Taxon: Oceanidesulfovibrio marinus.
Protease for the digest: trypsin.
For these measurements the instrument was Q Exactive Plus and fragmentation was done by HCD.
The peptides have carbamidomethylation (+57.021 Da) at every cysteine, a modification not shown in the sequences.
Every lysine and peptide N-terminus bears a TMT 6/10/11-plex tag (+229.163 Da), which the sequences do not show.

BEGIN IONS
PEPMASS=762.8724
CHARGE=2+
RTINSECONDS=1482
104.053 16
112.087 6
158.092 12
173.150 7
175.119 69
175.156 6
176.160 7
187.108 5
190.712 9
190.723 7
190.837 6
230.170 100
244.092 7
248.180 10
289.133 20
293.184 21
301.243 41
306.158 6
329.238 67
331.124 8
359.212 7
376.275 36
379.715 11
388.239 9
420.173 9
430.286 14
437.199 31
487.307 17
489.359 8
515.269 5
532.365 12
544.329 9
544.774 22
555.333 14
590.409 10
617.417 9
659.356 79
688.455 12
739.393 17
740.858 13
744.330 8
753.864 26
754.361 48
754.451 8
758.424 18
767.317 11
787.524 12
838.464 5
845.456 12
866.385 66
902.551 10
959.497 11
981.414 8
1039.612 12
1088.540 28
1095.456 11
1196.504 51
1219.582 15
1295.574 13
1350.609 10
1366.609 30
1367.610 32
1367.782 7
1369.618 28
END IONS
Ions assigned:
175.119: y1 +R
306.158: y2 +M
437.199: y3 +M
767.317: y6 +SNE
866.385: y7 +V
981.414: y8 +D
1095.456: y9 +N
1196.504: y10 +T
329.238: b1 +V
430.286: b2 +T
544.329: b3 +N
659.356: b4 +D
758.424: b5 +V
845.456: b6 +S
959.497: b7 +N
1088.540: b8 +E
1219.582: b9 +M
158.092: y1-17
289.133: y2-17
420.173: y3-17
301.243: a1
753.864: p-18^2
754.361: p-17^2
187.108: internal VS
244.092: internal NE
331.124: internal TND
104.053: immonium M
112.087: immonium R-17
230.170: cleaved tag
Proposed peptide: VTNDVSNEMMR
Confidence: near certain, 99%
Next best: n/a
Molecular formula: C58[13C]4H106N17[15N]O22S2 | Mass error: +1.8 ppm | Matched intensity: 64% | From protein: DNA-directed RNA polymerase subunit beta' (rpoC, A0A6P1ZI03) | Protein's organism: Oceanidesulfovibrio marinus | Neutral mass: 1523.730 Da
Another precursor seems to contribute: SAVHDVAGALK, charge 2, m/z 763.46; its peaks: y1 376.275, b2 388.239, b3 487.307, y2 489.359, y4 617.417, y5 688.455, b5 739.393, y6 787.524, b6 838.464, y7 902.551, y8 1039.612